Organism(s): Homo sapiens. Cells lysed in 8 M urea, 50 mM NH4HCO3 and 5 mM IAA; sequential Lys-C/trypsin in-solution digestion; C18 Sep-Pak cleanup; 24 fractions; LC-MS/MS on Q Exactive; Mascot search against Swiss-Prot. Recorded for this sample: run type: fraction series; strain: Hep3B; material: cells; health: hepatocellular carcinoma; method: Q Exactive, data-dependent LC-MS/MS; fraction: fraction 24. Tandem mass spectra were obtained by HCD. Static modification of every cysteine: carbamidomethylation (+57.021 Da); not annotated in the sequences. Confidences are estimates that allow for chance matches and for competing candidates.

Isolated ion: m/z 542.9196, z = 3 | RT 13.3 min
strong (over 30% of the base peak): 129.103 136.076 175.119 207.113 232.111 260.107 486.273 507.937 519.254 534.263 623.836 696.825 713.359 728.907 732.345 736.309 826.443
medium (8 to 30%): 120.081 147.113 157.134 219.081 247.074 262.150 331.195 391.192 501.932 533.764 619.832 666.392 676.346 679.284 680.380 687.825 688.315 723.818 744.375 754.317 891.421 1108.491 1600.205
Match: YAQRPAGFGCQESR
Estimated confidence: 0.99
Modified residues: only the fixed ones
Explained intensity: 46%
Bond coverage: 9 of 13
Protein: LIM domain-containing protein ajuba (AJUBA, Q96IF1)
Taxon: Homo sapiens
Measured neutral mass: 1625.737 Da
Stretches of unproven order: Q3-G7
Ion assignments: 175.119 = y1, 262.150 = y2, 391.192 = y3, 519.254 = y4, 679.284 = y5, 736.309 = y6, 696.825 = y12++, 732.345 = y13++, 744.375 = b7, 1108.491 = b10, 687.825 = y12-H2O++, 688.315 = y12-NH3++, 207.113 = a2, 120.081 = Imm-F, 136.076 = Imm-Y